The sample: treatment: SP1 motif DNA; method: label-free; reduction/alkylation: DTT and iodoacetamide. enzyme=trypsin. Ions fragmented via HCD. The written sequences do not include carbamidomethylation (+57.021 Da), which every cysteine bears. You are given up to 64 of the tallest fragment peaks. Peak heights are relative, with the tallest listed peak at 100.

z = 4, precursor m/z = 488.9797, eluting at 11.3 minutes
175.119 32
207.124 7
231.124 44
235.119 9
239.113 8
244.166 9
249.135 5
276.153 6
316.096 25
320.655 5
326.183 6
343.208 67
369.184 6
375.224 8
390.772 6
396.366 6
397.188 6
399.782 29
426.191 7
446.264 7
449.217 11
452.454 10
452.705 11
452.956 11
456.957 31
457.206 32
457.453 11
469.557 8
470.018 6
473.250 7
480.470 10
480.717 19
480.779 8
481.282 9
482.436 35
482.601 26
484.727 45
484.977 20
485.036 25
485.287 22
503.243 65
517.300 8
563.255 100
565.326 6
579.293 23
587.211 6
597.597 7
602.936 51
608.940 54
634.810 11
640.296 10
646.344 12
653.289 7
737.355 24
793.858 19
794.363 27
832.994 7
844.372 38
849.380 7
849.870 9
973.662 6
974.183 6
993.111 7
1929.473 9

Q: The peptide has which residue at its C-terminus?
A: Arginine [R].

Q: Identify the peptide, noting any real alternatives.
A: KHTGERPYSCPHCPAR [99%]

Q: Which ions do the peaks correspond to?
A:
y1 +R	175.119
y3 +PA	343.208
y4 +C	503.243
y5 +H	640.296
y5^2	320.655
y6 +P	737.355
y6^2	369.184
y13^2	793.858
y14^2 +T	844.372
y14^3	563.255
y15^3 +H	608.940
y15^4	456.957
y3-NH3	326.183
b2-NH3	249.135
prec-NH3^4	484.727
PH-CO internal	207.124
PH internal	235.119
HT internal	239.113
y15^4 13C	457.206
y15^4 13C2	457.453
prec-NH3^4 13C	484.977
y13^2 13C	794.363